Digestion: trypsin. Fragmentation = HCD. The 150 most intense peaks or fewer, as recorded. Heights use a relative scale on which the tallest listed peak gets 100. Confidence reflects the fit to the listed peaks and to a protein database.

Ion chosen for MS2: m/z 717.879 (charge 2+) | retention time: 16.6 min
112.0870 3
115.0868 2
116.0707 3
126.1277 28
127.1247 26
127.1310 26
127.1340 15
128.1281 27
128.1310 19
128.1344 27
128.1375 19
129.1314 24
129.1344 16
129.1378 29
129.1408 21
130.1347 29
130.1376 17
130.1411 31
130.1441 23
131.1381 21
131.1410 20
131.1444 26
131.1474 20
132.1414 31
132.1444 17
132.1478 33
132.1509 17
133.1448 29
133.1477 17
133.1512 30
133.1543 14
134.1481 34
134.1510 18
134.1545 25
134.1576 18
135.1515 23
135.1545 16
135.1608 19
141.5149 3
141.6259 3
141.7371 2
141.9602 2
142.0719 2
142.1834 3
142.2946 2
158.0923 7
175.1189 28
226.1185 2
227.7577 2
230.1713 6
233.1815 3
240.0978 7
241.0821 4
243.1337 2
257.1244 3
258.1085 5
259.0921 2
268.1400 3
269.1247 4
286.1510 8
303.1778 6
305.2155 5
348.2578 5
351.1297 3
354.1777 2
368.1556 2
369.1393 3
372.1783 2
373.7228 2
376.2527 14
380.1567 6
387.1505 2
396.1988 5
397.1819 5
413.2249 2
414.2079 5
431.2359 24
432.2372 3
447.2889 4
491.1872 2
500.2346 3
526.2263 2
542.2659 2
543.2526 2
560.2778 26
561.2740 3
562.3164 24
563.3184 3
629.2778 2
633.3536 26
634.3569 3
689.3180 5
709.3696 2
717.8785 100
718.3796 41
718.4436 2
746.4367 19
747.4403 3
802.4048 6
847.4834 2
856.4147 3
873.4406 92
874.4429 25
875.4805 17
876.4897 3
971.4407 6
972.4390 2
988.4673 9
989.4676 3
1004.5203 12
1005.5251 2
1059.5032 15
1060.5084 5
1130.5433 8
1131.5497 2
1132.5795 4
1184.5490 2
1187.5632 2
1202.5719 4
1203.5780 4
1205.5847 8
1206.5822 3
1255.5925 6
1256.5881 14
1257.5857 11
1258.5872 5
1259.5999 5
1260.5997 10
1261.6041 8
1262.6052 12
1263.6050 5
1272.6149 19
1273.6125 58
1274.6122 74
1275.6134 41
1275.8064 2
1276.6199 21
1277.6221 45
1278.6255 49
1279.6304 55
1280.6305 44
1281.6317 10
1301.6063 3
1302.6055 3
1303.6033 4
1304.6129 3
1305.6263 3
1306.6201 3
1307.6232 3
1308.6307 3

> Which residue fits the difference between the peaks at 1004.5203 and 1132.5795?
Here the gap is 128.0592, a match for glutamine (Q) with its residue mass of 128.0586.

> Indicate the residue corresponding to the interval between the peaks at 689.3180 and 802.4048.
The observed gap, 113.0868, agrees with the residue mass of leucine or isoleucine (L/I), 113.0841.

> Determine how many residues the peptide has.
10 amino acid residues.

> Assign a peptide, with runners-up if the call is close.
{"(+304.21)-AADALEEQQR": "99%"}

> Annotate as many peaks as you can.
112.0870 → imm(R-NH3)
126.1277 → tag reporter
127.1247 → tag reporter
127.1310 → tag reporter
127.1340 → tag reporter
128.1281 → tag reporter
128.1310 → tag reporter
128.1344 → tag reporter
128.1375 → tag reporter
129.1314 → tag reporter
129.1344 → tag reporter
129.1378 → tag reporter
129.1408 → tag reporter
130.1347 → tag reporter
130.1376 → tag reporter
130.1411 → tag reporter
130.1441 → tag reporter
131.1381 → tag reporter
131.1410 → tag reporter
131.1444 → tag reporter
131.1474 → tag reporter
132.1414 → tag reporter
132.1444 → tag reporter
132.1478 → tag reporter
132.1509 → tag reporter
133.1448 → tag reporter
133.1477 → tag reporter
133.1512 → tag reporter
133.1543 → tag reporter
134.1481 → tag reporter
134.1510 → tag reporter
134.1545 → tag reporter
134.1576 → tag reporter
135.1515 → tag reporter
135.1545 → tag reporter
135.1608 → tag reporter
158.0923 → y1-NH3
175.1189 → y1
240.0978 → internal-EQ-H2O
241.0821 → internal-EE-H2O
243.1337 → internal-LE
257.1244 → internal-QQ
258.1085 → internal-EQ
259.0921 → internal-EE
286.1510 → y2-NH3
303.1778 → y2
305.2155 → cleaved tag
348.2578 → a1
369.1393 → internal-EEQ-H2O
372.1783 → internal-LEE
376.2527 → b1
387.1505 → internal-EEQ
413.2249 → y3-H2O
414.2079 → y3-NH3
431.2359 → y3
432.2372 → y3+i
447.2889 → b2
500.2346 → internal-LEEQ
542.2659 → y4-H2O
543.2526 → y4-NH3
560.2778 → y4
562.3164 → b3
563.3184 → b3+i
633.3536 → b4
634.3569 → b4+i
689.3180 → y5
709.3696 → precursor-NH3^2
717.8785 → precursor^2
718.3796 → precursor^2+i
718.4436 → a5
746.4367 → b5
747.4403 → b5+i
802.4048 → y6
847.4834 → a6
856.4147 → y7-NH3
873.4406 → y7
874.4429 → y7+i
875.4805 → b6
876.4897 → b6+i
971.4407 → y8-NH3
972.4390 → y8-NH3+i
988.4673 → y8
989.4676 → y8+i
1004.5203 → b7
1005.5251 → b7+i
1059.5032 → y9
1060.5084 → y9+i
1132.5795 → b8

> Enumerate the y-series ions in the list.
y1, y2, y3, y4, y5, y6, y7, y8 and y9.

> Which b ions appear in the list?
b1, b2, b3, b4, b5, b6, b7 and b8.

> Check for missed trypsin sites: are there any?
No missed cleavages.